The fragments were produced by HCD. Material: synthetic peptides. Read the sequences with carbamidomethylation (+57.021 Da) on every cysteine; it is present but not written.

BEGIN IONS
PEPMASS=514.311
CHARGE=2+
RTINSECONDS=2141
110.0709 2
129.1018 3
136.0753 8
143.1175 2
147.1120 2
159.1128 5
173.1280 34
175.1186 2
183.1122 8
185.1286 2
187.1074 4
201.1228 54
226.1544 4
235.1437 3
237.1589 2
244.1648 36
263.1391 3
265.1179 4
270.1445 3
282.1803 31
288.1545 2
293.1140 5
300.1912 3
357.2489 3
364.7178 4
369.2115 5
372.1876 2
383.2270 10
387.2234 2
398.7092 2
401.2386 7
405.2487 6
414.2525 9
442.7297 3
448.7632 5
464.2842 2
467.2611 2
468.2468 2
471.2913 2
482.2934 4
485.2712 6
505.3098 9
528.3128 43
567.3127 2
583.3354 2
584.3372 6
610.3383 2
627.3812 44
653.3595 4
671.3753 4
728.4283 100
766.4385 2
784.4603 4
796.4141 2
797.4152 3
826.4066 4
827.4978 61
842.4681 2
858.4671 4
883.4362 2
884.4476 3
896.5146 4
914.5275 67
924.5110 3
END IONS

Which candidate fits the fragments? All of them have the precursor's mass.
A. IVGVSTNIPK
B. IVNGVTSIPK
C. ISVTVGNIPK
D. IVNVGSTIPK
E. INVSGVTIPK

Option C. Matched b and y fragment ions: 7 for A, 7 for B, 16 for C, 6 for D and 6 for E.

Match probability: 99%
Explained peaks:
  129.1018 y1-H2O
  147.1120 y1
  159.1128 int SV-CO
  173.1280 a2
  183.1122 b2-H2O
  187.1074 int SV
  201.1228 b2
  226.1544 y2-H2O
  244.1648 y2
  270.1445 int SVT-H2O
  282.1803 b3-H2O
  288.1545 int SVT
  300.1912 b3
  357.2489 y3
  364.7178 y7(2+)
  372.1876 int TVGN
  383.2270 b4-H2O
  387.2234 int SVTV
  401.2386 b4
  405.2487 y8-H2O(2+)
  414.2525 y8(2+)
  448.7632 y9-H2O(2+)
  471.2913 y4
  482.2934 b5-H2O
  505.3098 p-H2O(2+)
  528.3128 y5
  627.3812 y6
  653.3595 b7-H2O
  671.3753 b7
  728.4283 y7
  766.4385 b8-H2O
  784.4603 b8
  827.4978 y8
  896.5146 y9-H2O
  914.5275 y9